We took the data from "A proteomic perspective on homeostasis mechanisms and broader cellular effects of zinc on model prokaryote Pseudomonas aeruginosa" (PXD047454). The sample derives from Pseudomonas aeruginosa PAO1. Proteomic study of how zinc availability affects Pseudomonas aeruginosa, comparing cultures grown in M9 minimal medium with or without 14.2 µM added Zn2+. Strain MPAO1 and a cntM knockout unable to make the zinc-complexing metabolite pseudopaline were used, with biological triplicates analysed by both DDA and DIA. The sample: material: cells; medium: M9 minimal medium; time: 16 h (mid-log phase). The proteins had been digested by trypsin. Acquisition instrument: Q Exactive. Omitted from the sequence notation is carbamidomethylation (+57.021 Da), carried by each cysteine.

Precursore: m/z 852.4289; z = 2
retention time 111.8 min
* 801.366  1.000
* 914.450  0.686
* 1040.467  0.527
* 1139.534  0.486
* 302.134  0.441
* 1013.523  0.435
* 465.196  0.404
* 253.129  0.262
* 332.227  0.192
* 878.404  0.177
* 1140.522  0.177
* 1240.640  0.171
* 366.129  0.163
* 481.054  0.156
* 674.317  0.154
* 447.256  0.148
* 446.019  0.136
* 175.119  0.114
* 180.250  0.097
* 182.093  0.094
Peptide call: QATYNLVLPNSACPR
Confidence: probable
Modifications: only the fixed ones
Calculated monoisotopic mass: 1702.8461 Da
Precursor error: -1.7 ppm
Share of listed intensity explained: 44%
Bond coverage: 5 of 14
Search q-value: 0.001
Protein match: Prepilin leader peptidase/N-methyltransferase (pilD, P22610)
Position in protein: 60-74
Protein's organism: Pseudomonas aeruginosa
Observed mass: 1702.843 Da
Order not shown by the fragments: Q1-Y4, N5-L6, P9-P14
Peak labels: y1 175.119 | b2-H2O 182.093 | b6-NH3 674.317 | y7 801.366 | y8 914.450 | y9 1013.523 | y11 1240.640